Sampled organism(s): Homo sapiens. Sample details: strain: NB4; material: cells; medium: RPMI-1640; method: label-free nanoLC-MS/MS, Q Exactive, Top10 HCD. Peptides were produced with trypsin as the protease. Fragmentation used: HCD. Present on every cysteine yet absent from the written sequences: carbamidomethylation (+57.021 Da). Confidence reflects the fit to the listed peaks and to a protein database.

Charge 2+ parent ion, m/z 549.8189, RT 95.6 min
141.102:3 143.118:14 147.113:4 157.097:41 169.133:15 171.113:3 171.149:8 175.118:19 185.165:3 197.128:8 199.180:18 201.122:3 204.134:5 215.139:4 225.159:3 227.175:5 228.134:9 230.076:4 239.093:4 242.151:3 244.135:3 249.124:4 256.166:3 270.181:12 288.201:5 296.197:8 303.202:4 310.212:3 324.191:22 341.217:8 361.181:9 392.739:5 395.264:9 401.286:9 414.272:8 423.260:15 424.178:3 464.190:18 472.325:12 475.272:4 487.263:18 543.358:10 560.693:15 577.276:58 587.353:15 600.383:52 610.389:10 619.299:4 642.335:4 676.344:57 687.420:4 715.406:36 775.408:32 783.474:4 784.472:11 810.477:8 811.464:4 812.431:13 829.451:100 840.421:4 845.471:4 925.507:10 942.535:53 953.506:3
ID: [+43.0058]-IINDGAAILR
Estimated confidence: 0.99
Other candidates: nothing close
Modified residues: carbamylation on the N-terminus
Elemental formula: C47H83N15O15
Calculated monoisotopic mass: 1097.6193 Da
Error: +3.6 ppm
Intensity explained: 47%
Bonds covered: 9 of 9
From protein: Serine/threonine-protein phosphatase 2B catalytic subunit gamma isoform (PPP3CC, P48454)
Position in protein: 60-69
Annotation: 157.097 = b1+, 175.118 = y1+, 199.180 = int(IL-CO), 227.175 = int(IL), 228.134 = int(IN), 230.076 = int(ND), 256.166 = int(AAI), 270.181 = b2+, 288.201 = y2+, 401.286 = y3+, 472.325 = y4+, 543.358 = y5+, 600.383 = y6+, 715.406 = y7+, 812.431 = y8-NH3+, 829.451 = y8+, 925.507 = y9-NH3+, 942.535 = y9+